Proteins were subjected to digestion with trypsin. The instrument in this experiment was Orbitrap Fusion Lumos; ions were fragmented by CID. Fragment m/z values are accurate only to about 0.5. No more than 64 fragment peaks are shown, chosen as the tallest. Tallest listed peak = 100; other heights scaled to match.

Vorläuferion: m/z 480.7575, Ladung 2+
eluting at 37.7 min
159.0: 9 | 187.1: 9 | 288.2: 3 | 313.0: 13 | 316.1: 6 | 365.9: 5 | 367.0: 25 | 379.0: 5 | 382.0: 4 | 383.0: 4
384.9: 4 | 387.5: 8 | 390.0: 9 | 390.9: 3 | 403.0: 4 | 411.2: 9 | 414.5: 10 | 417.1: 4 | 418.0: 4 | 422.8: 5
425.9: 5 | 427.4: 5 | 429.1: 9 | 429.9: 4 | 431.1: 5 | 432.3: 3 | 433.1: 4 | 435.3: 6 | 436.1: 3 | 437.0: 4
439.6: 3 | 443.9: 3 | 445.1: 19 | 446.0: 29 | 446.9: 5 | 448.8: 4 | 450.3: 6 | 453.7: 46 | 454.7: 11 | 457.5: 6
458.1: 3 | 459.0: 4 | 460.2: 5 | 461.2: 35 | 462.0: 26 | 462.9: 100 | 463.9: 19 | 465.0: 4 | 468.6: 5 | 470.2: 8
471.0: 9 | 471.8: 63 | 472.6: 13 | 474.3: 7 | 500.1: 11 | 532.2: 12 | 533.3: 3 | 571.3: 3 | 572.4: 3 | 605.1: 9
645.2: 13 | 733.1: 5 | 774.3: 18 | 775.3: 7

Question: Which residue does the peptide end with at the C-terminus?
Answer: Arginine [R].

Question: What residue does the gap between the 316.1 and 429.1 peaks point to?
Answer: The observed gap, 113.0, agrees with the residue mass of leucine or isoleucine (L/I), 113.1.

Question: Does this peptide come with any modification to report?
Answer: No, there is none to report.

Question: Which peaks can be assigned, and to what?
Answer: 159.0 is a2 | 187.1 is b2 | 316.1 is b3 | 387.5 is y7(2+) | 390.0 is y3 | 390.9 is y3 13C | 411.2 is b4-18 | 429.1 is b4 | 461.2 is y4 | 471.8 is precursor-18(2+) | 500.1 is b5 | 532.2 is y5 | 533.3 is y5 13C | 571.3 is b6 | 645.2 is y6 | 774.3 is y7 | 775.3 is y7 13C

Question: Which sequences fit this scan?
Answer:
- SVELAANTR (99%)